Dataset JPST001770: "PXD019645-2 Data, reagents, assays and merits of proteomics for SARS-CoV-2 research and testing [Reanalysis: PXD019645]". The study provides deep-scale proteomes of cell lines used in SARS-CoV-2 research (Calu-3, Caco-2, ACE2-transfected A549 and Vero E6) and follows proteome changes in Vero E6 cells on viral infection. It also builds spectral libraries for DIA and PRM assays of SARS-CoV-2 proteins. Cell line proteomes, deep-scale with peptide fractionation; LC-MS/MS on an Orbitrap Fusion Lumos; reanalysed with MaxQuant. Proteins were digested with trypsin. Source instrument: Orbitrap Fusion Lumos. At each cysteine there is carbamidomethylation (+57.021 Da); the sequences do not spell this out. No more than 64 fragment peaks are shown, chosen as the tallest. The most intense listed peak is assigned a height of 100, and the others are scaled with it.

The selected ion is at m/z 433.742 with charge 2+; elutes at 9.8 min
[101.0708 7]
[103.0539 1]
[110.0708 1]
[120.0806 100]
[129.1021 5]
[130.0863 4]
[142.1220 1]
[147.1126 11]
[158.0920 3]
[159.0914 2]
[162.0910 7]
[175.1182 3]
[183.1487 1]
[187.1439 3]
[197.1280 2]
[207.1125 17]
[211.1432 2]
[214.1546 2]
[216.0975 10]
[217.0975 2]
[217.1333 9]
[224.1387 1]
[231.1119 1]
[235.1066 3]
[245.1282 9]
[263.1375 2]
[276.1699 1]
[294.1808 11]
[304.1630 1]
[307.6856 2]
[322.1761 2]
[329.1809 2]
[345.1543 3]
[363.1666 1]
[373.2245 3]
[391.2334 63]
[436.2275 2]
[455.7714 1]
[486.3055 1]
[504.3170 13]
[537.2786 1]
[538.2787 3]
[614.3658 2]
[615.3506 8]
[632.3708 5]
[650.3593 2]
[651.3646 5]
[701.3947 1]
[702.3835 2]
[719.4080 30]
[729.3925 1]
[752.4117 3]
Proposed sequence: FSQLPFK (0.99)
Modifications: none | Chemical formula: C43H63N9O10 | Share of listed intensity explained: 86% | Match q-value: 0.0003
Ions assigned:
101.0708  immonium Q
120.0806  immonium F
129.1021  y1-18
130.0863  y1-17
147.1126  y1
183.1487  internal LP-28
207.1125  a2
211.1432  internal LP
216.0975  internal SQ
217.0975  b2-18
217.1333  internal PF-28
235.1066  b2
245.1282  internal PF
276.1699  y2-18
294.1808  y2
329.1809  internal SQL
345.1543  b3-18
363.1666  b3
373.2245  y3-18
391.2334  y3
486.3055  y4-18
504.3170  y4
615.3506  y5-17
632.3708  y5
701.3947  y6-18
702.3835  y6-17
719.4080  y6